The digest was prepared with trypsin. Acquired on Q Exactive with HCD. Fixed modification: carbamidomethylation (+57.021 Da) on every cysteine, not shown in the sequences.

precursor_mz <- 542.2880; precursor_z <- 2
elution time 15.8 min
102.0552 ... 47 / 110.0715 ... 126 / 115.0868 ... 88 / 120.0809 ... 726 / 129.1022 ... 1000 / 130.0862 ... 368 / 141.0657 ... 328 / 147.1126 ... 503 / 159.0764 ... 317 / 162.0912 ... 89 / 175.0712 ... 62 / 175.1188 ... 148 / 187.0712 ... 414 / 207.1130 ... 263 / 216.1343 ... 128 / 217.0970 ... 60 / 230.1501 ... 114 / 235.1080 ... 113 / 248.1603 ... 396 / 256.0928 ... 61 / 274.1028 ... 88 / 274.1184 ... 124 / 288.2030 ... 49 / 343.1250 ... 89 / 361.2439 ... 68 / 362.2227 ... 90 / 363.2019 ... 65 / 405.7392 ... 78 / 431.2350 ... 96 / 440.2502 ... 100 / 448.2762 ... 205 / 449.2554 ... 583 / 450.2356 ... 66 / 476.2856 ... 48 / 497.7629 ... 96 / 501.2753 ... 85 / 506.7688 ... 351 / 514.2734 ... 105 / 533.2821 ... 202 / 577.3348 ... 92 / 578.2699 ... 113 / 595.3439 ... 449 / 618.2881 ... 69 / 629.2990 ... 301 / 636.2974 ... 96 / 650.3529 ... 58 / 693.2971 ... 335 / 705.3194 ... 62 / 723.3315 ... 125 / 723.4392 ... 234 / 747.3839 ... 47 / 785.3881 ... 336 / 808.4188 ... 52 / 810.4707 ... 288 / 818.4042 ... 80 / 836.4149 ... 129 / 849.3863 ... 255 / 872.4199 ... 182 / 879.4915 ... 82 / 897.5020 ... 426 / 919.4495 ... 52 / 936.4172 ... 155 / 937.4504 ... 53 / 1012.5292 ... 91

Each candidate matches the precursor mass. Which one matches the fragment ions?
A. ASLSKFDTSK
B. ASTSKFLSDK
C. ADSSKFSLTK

The answer is ADSSKFSLTK, option C. Matched fragment ions of the b and y series: 6 for A, 5 for B and 18 for C.

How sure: firm
Annotation:
| m/z | ion |
|---|---|
| 147.1126 | y1 |
| 248.1603 | y2 |
| 361.2439 | y3 |
| 448.2762 | y4 |
| 595.3439 | y5 |
| 723.4392 | y6 |
| 362.2227 | y6++ |
| 810.4707 | y7 |
| 405.7392 | y7++ |
| 897.5020 | y8 |
| 449.2554 | y8++ |
| 1012.5292 | y9 |
| 506.7688 | y9++ |
| 187.0712 | b2 |
| 274.1028 | b3 |
| 636.2974 | b6 |
| 723.3315 | b7 |
| 836.4149 | b8 |
| 129.1022 | y1-H2O |
| 130.0862 | y1-NH3 |
| 230.1501 | y2-H2O |
| 577.3348 | y5-H2O |
| 879.4915 | y8-H2O |
| 440.2502 | y8-H2O++ |
| 497.7629 | y9-H2O++ |
| 256.0928 | b3-H2O |
| 343.1250 | b4-H2O |
| 618.2881 | b6-H2O |
| 705.3194 | b7-H2O |
| 818.4042 | b8-H2O |
| 919.4495 | b9-H2O |
| 159.0764 | a2 |
| 808.4188 | a8 |
| 533.2821 | prec-H2O++ |
| 175.0712 | int SS |
| 207.1130 | int FS-CO |
| 216.1343 | int SK |
| 217.0970 | int FS-H2O |
| 235.1080 | int FS |
| 363.2019 | int SKF |
| 450.2356 | int SSKF |
| 476.2856 | int KFSL |
| 120.0809 | imm(F) |